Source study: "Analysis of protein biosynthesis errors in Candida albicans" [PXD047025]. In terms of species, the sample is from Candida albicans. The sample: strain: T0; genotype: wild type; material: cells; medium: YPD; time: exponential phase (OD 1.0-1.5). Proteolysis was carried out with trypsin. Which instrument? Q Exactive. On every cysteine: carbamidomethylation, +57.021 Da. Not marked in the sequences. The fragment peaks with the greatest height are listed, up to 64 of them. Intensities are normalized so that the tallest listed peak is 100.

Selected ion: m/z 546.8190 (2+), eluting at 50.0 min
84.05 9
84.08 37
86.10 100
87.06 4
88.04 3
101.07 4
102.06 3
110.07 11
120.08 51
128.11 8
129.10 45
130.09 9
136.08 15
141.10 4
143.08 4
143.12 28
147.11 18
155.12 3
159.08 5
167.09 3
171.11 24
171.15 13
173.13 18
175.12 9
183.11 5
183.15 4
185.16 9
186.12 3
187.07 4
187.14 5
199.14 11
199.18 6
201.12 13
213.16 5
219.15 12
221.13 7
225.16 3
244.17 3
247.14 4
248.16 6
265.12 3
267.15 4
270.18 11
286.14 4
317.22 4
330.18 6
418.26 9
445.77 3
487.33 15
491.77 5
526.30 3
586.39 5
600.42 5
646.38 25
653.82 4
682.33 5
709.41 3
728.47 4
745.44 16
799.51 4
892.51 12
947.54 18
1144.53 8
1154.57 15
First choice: VTFVVEGLTK
Probability correct: 0.99
Molecular formula: C51H85N11O15 | Monoisotopic mass: 1091.6227 Da | Precursor mass error: +0.7 ppm | Bonds covered: 6 of 9 | Protein match: Glucosamine/galactosamine-6-phosphate isomerase domain-containing protein (CAALFM_C209970CA, Q59YH1) | Location: 280-289 | Species: Candida albicans | Residues whose order the peaks leave open: V1-T2, V5-E6, G7-L8
Ion assignments:
- immonium L/I, 86.10
- immonium F, 120.08
- y(1)-H2O, 129.10
- immonium K-NH3, 84.08
- int. GL-CO, 143.12
- y(6), 646.38
- int. GL, 171.11
- y(1), 147.11
- a(2), 173.13
- y(7), 745.44
- b(2), 201.12
- int. VV-CO, 171.15
- int. FV-CO, 219.15
- y(8), 892.51
- int. VV, 199.14
- y(4), 418.26
- y(1)-NH3, 130.09
- immonium E-H2O, 84.05
- b(3)-H2O, 330.18
- y(2), 248.16
- b(2)-H2O, 183.11
- int. EG-CO, 159.08
- int. FV, 247.14
- int. VEG, 286.14
- int. EG, 187.07
- immonium E, 102.06